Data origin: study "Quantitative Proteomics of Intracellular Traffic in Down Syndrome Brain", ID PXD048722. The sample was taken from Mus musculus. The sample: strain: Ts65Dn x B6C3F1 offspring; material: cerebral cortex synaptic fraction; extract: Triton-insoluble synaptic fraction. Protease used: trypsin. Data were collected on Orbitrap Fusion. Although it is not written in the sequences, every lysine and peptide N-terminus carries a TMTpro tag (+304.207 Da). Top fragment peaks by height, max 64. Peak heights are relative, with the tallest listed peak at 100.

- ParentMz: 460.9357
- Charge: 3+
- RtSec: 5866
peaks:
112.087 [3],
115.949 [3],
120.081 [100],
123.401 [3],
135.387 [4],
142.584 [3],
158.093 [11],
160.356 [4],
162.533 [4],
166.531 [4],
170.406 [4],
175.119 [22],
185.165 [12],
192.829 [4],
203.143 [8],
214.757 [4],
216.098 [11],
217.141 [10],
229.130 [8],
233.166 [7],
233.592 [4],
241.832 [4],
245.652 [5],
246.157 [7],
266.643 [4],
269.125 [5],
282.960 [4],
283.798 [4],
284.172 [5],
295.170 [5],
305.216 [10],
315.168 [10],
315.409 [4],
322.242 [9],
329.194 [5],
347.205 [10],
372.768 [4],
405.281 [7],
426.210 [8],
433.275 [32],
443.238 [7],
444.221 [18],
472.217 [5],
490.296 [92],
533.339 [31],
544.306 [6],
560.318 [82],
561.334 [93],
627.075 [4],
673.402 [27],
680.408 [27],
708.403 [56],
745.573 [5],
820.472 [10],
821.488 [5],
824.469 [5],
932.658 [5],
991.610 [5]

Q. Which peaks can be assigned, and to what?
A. 112.087 (imm(R-17)), 120.081 (imm(F)), 158.093 (y1-17), 175.119 (y1), 216.098 (int NT), 229.130 (y2-17), 246.157 (y2), 305.216 (cleaved tag), 315.168 (int VNT), 329.194 (y3-18), 347.205 (y3), 405.281 (a1), 433.275 (b1), 443.238 (y4-18), 444.221 (y4-17), 490.296 (b2), 533.339 (a3), 544.306 (b3-17), 560.318 (y5), 561.334 (b3), 673.402 (y6), 680.408 (a4), 708.403 (b4), 820.472 (y7), 821.488 (b5)

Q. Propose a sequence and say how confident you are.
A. QGAFLVNTAR
Probability correct: 99%